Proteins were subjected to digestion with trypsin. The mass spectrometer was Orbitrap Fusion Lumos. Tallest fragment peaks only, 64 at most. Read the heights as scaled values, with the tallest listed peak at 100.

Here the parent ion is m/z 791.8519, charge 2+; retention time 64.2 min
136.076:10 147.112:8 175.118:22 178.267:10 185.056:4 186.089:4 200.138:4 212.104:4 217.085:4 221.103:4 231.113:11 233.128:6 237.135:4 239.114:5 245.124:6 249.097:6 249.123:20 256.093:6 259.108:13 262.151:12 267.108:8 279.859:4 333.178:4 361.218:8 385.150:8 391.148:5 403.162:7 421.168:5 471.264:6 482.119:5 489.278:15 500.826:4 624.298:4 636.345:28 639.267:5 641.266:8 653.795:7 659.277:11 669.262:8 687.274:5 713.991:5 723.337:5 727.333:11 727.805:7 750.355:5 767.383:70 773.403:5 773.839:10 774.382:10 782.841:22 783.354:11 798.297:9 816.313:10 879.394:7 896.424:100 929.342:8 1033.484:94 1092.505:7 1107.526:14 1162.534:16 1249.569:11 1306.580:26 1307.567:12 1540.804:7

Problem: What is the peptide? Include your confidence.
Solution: EFGSEHEMFQVSR
P(correct): 99%

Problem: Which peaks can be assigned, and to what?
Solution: [(896.42, "y7"), (1033.48, "y8"), (767.38, "y6"), (636.35, "y5"), (1306.58, "y11"), (175.12, "y1"), (782.84, "prec-H2O(2+)"), (249.12, "a2"), (1162.53, "y9"), (489.28, "y4"), (259.11, "b2-H2O"), (262.15, "y2"), (727.33, "y12(2+)"), (1249.57, "y10"), (659.28, "a6"), (816.31, "b7"), (798.30, "b7-H2O"), (669.26, "b6-H2O"), (929.34, "b8-H2O"), (361.22, "y3"), (267.11, "int(EH)"), (403.16, "b4-H2O"), (653.80, "y11(2+)"), (879.39, "y7-NH3"), (245.12, "y2-NH3"), (249.10, "int(EH-H2O)"), (471.26, "y4-H2O"), (687.27, "b6"), (421.17, "b4"), (750.36, "y6-NH3"), (239.11, "int(EH-CO)")]